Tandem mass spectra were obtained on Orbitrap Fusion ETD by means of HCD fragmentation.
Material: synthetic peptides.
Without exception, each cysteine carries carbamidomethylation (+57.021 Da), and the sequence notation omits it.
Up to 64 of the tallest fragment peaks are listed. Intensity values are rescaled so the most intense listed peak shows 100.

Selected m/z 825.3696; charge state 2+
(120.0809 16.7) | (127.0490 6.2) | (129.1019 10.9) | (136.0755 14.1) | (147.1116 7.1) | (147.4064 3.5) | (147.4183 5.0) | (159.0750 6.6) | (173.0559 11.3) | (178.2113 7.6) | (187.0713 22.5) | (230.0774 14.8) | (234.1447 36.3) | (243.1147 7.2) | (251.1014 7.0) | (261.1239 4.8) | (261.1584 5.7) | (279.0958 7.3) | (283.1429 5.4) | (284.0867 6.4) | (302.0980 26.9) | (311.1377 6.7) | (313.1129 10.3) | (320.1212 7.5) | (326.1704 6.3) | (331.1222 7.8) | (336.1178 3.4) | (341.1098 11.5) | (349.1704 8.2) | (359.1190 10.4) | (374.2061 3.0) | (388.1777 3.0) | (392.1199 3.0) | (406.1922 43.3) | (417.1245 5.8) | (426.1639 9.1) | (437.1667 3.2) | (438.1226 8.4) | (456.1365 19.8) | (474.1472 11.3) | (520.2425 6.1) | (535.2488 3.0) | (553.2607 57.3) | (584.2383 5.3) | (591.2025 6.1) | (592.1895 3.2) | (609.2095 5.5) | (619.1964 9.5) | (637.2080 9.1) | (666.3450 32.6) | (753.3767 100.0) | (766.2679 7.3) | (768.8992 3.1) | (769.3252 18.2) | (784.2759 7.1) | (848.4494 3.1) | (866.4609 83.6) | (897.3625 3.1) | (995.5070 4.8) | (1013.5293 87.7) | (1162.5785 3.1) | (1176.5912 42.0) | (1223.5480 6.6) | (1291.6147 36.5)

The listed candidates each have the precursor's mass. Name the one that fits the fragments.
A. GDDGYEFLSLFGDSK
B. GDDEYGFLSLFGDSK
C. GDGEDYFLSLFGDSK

Best fit: C
Number of matched b and y ions: 13 for A, 14 for B and 18 for C.

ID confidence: confident
Explained peaks: imm(F) (120.0809) | y1-H2O (129.1019) | imm(Y) (136.0755) | y1 (147.1116) | internal-GE-CO (159.0750) | b2 (173.0559) | internal-GE (187.0713) | b3 (230.0774) | y2 (234.1447) | internal-DY-CO (251.1014) | internal-FL (261.1584) | internal-DY (279.0958) | internal-YF-CO (283.1429) | internal-DGE-H2O (284.0867) | internal-DGE (302.0980) | internal-YF (311.1377) | internal-FGD (320.1212) | a4 (331.1222) | b4-H2O (341.1098) | y3 (349.1704) | b4 (359.1190) | y4-H2O (388.1777) | y4 (406.1922) | internal-DGED (417.1245) | internal-DYF (426.1639) | b5-H2O (456.1365) | b5 (474.1472) | y5-H2O (535.2488) | y5 (553.2607) | a6 (609.2095) | b6-H2O (619.1964) | b6 (637.2080) | y6 (666.3450) | y7 (753.3767) | b7-H2O (766.2679) | b7 (784.2759) | y8-H2O (848.4494) | y8 (866.4609) | b8 (897.3625) | y9 (1013.5293) | y10 (1176.5912) | y11 (1291.6147)